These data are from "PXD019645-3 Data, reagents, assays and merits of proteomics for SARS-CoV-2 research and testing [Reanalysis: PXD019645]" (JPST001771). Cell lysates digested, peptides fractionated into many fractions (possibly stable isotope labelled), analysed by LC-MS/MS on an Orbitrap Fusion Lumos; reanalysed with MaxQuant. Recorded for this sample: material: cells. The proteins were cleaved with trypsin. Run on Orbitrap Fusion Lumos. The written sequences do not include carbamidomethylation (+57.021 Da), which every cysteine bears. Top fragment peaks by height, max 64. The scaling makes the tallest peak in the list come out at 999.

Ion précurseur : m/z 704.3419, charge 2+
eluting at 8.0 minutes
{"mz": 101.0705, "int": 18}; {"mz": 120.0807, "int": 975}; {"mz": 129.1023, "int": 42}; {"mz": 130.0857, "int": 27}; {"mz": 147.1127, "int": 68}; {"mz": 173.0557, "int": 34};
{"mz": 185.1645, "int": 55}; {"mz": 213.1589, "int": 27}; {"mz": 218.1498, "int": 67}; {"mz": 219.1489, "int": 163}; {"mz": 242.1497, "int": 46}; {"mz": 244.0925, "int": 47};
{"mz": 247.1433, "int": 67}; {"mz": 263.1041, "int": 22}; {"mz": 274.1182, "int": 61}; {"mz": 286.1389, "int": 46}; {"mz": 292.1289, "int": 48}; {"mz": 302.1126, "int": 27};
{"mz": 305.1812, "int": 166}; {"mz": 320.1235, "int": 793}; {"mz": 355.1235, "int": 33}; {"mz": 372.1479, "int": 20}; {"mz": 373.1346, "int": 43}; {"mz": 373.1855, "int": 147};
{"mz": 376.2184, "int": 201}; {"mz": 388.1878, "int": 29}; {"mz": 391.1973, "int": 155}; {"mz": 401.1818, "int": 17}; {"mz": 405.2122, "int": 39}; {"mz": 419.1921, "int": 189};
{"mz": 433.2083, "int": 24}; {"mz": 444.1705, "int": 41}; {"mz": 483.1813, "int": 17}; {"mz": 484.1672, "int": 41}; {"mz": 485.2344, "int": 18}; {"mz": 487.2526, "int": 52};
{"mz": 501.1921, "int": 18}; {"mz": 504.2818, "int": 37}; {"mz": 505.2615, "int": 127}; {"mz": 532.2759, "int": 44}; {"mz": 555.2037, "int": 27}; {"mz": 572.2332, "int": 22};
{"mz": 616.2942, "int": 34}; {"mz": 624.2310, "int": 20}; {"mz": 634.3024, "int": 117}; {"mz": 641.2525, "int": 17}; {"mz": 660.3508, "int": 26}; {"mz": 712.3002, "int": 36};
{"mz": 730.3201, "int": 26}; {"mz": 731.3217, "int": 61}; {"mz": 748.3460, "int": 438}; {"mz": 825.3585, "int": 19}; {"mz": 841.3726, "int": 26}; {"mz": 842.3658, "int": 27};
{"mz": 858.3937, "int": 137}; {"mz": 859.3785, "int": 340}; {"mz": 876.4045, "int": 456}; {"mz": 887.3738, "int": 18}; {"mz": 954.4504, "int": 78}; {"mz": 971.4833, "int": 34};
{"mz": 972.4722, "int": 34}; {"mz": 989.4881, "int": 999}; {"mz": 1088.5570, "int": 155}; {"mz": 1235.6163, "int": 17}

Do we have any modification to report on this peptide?
No, none.

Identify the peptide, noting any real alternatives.
GDFVLQNEEASAK
Confidence: very strong

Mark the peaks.
y1 (147.11); y2 (218.15); y3 (305.18); y4 (376.22); y5 (505.26); y6 (634.30); y7 (748.35); y8 (876.40); y9 (989.49); y10 (1088.56); y11 (1235.62); b2 (173.06); b3 (320.12); b4 (419.19); b5 (532.28); y1-H2O (129.10); y1-NH3 (130.09); y5-H2O (487.25); y6-H2O (616.29); y7-NH3 (731.32); y8-H2O (858.39); y8-NH3 (859.38); y9-H2O (971.48); b3-H2O (302.11); b4-H2O (401.18); a3 (292.13); a4 (391.20); a5 (504.28); internal-VL-CO (185.16); internal-VL (213.16); internal-FV-CO (219.15); internal-LQ (242.15); internal-NE (244.09); internal-FV (247.14); internal-DF (263.10); internal-NEE-H2O (355.12); internal-QNE (372.15); internal-NEE (373.13); internal-NEEA (444.17); internal-LQNE (485.23); internal-QNEE (501.19); Imm-Q (101.07); Imm-F (120.08)

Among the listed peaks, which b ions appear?
b2, b3, b4 and b5.

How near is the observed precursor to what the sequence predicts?
Since the calculated m/z is 704.3412, the error works out to +1.0 ppm.